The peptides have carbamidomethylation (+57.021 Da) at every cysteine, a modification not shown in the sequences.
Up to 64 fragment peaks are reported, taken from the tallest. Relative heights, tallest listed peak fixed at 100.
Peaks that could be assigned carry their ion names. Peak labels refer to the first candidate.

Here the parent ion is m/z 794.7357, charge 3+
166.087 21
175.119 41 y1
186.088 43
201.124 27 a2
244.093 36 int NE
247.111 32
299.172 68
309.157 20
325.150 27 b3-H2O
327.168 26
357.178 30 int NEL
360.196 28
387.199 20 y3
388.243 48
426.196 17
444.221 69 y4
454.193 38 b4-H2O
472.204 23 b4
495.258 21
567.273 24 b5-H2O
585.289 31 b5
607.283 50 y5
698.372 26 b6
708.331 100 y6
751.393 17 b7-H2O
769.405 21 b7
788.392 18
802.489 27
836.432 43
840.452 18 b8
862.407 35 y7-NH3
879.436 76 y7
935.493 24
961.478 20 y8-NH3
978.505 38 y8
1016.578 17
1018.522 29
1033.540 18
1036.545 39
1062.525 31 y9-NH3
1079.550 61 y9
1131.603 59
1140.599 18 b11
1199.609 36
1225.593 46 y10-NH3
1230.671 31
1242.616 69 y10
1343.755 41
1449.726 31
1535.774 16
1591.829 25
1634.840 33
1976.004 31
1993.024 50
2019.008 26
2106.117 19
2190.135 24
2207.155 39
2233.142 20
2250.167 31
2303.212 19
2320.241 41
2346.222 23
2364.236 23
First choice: EVNELIAASNVYTVK[Carbamyl]TYGPDR [90%]
Mods: carbamylation on K15; Precursor mass error: -0.4 ppm; Matched intensity: 46%; Precursor neutral mass: 2381.185 Da

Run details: The sample was obtained from Enterobacter cloacae. Experimental condition: strain: ATCC 23355; material: cell lysate; extract: streptavidin enrichment of click-labelled proteins. Peptides were generated by digestion with trypsin. The peptides were measured on Q Exactive Plus. These are deconvoluted peaks, so an ion of higher charge, the precursor included, can appear at its 1+ m/z.